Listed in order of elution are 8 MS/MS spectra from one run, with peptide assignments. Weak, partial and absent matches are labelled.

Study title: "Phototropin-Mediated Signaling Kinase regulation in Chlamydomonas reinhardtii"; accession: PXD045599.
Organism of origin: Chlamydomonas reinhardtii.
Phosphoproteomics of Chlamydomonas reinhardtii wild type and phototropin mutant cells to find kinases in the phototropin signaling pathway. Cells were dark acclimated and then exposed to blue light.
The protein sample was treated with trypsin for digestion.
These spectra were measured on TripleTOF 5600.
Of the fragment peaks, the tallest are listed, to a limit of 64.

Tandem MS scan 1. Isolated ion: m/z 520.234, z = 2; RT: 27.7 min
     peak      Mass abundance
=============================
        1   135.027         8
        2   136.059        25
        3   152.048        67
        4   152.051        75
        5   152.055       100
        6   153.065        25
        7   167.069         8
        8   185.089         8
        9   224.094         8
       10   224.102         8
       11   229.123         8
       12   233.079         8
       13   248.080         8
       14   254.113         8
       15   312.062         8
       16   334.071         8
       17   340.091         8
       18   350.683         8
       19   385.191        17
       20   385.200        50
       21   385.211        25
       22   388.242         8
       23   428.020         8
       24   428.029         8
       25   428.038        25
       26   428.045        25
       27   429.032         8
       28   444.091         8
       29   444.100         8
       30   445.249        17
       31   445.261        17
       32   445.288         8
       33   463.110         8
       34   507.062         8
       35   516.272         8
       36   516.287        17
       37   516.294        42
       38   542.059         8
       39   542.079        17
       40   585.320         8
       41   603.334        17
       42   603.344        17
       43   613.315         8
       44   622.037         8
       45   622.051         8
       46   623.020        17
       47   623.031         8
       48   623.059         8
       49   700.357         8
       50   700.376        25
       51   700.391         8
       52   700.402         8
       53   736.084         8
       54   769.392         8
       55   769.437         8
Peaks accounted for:
y5: 445.25
y6 +A: 516.29
y8 +PS: 700.38
b3 +ATS[Phospho]: 340.09
y7-H2O: 585.32
y9-H3PO4: 769.39
y9-H3PO4^2: 385.20
Peptide: ATS[Phospho]PSAGAAAR (0.85)

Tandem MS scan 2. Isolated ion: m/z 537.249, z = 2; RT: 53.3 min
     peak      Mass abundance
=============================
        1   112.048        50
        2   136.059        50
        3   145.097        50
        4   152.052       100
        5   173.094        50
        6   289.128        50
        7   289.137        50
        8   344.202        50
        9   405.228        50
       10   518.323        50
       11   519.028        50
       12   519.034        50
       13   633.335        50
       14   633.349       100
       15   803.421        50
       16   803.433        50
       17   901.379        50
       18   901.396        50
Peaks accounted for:
y3 +VMR: 405.23
y5 +DL: 633.34
y7 +S[Phospho]T: 901.38
b2 +TA: 173.09
y2-NH3: 289.14
y7-H3PO4: 803.42
a2: 145.10
internal LVM: 344.20
Peptide: TAS[Phospho]TDLVMR (0.70); TAST[Phospho]DLVMR (0.20)
Too few site-determining ions to place the modification firmly.

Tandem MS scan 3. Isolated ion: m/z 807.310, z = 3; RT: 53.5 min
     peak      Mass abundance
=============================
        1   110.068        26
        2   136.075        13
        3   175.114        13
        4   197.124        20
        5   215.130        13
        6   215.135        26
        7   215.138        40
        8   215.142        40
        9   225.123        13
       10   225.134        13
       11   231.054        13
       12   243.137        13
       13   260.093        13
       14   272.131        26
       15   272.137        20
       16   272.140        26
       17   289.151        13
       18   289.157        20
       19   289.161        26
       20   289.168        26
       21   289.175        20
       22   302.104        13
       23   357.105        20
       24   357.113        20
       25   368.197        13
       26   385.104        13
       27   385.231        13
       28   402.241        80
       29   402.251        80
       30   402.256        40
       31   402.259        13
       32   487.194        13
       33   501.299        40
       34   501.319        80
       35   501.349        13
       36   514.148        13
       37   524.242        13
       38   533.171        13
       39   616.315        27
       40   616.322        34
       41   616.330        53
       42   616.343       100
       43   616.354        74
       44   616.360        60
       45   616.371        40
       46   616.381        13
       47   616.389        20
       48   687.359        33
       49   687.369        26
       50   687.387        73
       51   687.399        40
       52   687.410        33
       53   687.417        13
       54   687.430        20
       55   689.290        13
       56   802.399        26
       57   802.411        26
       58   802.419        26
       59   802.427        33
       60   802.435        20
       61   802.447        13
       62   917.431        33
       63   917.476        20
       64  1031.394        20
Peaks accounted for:
y2 +NR: 289.16
y3 +I: 402.24
y4 +V: 501.32
y5 +D: 616.34
y6 +A: 687.39
y7 +D: 802.41
y8 +D: 917.43
b2 +EL: 243.14
y2-NH3: 272.14
b2-H2O: 225.12
b4-H2O: 487.19
b8-H2O: 1031.39
a2: 215.14
imm. Y: 136.08
Peptide: ELDM[Oxidation]EHYDDS[Phospho]GDDDADVINR (0.75); ELDM[Oxidation]EHY[Phospho]DDSGDDDADVINR (0.15)
Too few site-determining ions to place the modification firmly.

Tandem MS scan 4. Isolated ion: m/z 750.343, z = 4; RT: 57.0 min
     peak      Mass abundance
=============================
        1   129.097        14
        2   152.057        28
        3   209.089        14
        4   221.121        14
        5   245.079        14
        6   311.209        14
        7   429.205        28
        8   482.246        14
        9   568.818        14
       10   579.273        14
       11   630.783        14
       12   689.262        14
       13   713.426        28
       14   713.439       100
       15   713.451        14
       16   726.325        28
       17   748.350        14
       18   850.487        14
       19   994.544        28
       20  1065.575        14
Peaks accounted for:
y7: 713.43
y8 +H: 850.49
y10 +SG: 994.54
y11 +A: 1065.58
y12^2 +A: 568.82
y15^2 +EDD: 748.35
b5: 429.21
b8-NH3: 726.33
Peptide: DKGGAAKDDESS[Phospho]YVEDDAASGHPGALLSR (0.40); DKGGAAKDDES[Phospho]SYVEDDAASGHPGALLSR (0.40); DKGGAAKDDESSY[Phospho]VEDDAASGHPGALLSR (0.05)
Too few site-determining ions to place the modification firmly.

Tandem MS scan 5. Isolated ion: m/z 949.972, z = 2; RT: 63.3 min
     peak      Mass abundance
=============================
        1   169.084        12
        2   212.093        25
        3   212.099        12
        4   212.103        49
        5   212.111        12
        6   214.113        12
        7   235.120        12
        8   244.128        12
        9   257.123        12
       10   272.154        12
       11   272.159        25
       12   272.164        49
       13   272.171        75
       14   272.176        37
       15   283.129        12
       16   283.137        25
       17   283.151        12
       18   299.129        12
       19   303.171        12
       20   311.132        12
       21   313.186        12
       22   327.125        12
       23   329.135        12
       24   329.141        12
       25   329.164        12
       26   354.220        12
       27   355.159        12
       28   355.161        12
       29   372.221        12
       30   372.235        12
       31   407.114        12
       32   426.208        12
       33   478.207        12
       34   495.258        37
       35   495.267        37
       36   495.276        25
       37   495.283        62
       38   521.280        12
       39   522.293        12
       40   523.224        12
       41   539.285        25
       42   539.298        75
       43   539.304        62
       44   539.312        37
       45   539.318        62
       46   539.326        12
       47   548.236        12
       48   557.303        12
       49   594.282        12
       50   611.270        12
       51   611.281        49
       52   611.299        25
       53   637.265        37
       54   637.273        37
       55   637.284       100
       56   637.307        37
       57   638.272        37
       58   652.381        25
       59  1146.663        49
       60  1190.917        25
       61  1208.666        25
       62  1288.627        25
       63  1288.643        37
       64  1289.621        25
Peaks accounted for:
y2 +PR: 272.17
y5 +PTS[Phospho]: 637.27
y11: 1288.63
b3 +VND: 329.14
b6 +PNA: 611.28
y5-H3PO4: 539.30
y6-H3PO4: 652.38
b3-H2O: 311.13
b5-NH3: 523.22
y11 13C: 1289.62
Peptide: VNDPNAPEQALIPTS[Phospho]PR (0.85)

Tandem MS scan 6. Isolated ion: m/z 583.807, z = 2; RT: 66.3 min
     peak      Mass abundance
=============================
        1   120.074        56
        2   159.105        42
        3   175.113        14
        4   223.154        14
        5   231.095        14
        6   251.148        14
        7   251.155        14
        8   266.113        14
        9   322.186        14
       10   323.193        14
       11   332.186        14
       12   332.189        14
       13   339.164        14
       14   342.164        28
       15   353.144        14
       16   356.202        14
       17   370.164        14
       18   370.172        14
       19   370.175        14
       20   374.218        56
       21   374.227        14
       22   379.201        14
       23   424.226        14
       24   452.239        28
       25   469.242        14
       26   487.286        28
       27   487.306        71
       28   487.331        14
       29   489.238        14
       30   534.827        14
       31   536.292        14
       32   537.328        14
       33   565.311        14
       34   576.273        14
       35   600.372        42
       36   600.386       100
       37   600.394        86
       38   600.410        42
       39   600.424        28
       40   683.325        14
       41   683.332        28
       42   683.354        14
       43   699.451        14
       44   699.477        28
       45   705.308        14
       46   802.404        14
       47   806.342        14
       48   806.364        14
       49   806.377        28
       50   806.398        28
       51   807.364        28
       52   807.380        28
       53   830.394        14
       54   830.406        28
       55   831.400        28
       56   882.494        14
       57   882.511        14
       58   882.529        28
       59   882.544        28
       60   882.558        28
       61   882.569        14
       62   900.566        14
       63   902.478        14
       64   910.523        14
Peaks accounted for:
y3 +QAR: 374.22
y4 +L: 487.31
y5 +L: 600.39
y6 +V: 699.45
y3-H2O: 356.20
y8-H3PO4: 882.51
b4-H3PO4: 370.17
b5-H3PO4: 469.24
Peptide: SVS[Phospho]NVLLQAR (0.85); S[Phospho]VSNVLLQAR (0.15)
Too few site-determining ions to place the modification firmly.

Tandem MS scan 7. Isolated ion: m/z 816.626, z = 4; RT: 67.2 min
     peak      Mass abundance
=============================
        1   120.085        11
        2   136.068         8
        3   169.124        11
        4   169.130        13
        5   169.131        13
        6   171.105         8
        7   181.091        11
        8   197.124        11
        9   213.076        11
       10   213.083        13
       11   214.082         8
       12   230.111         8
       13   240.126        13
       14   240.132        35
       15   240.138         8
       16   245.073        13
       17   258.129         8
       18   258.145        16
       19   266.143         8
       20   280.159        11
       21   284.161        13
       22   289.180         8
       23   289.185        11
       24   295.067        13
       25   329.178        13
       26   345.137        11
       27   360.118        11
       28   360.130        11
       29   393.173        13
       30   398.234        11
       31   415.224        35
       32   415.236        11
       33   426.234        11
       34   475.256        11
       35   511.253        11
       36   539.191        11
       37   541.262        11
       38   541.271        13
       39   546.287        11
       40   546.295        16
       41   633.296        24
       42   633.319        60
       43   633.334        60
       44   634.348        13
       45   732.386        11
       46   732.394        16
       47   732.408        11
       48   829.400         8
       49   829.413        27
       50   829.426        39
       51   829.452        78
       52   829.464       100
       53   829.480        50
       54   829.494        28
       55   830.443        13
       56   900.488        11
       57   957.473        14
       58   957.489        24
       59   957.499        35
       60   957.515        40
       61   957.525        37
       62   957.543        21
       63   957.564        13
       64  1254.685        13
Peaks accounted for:
y3 +AAK: 289.19
y5 +AD: 475.26
y6 +A: 546.29
y7 +S: 633.32
y8 +V: 732.39
y9 +P: 829.45
y9^2: 415.22
y10 +A: 900.49
y11 +G: 957.50
y14 +PTV: 1254.69
b3 +GTV: 258.15
b4 +A: 329.18
b3-H2O: 240.13
b6-H2O: 511.25
internal PVS: 284.16
internal SAAD: 345.14
internal PTVGA: 426.23
internal PVSAAD: 541.26
Peptide: GTVAAEKTEY[Phospho]EDEFM[Oxidation]PDPTVGAPVSAADAAK (0.70); GTVAAEKT[Phospho]EYEDEFM[Oxidation]PDPTVGAPVSAADAAK (0.20)
Too few site-determining ions to place the modification firmly.

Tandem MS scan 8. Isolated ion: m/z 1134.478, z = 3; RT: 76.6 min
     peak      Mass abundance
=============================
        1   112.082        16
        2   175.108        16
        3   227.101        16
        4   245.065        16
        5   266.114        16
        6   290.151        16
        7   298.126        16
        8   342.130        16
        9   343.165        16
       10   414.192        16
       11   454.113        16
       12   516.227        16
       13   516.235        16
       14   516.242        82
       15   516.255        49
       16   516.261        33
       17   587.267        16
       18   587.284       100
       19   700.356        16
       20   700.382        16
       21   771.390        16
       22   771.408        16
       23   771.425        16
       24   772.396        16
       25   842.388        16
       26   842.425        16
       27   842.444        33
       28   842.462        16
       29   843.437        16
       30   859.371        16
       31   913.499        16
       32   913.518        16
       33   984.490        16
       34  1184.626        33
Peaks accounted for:
y2 +DR: 290.15
y4 +PE: 516.24
y5 +A: 587.28
y6 +L: 700.36
y7 +A: 771.41
y8 +A: 842.44
y9 +A: 913.50
internal PED: 342.13
internal AEAA: 343.17
Peptide: TAAGSDDDEDEEDEAGGTAET[Phospho]AEAAAAALAPEDR (0.20); TAAGS[Phospho]DDDEDEEDEAGGTAETAEAAAAALAPEDR (0.15); T[Phospho]AAGSDDDEDEEDEAGGTAETAEAAAAALAPEDR (0.10); TAAGSDDDEDEEDEAGGT[Phospho]AETAEAAAAALAPEDR (0.10)
Too few site-determining ions to place the modification firmly.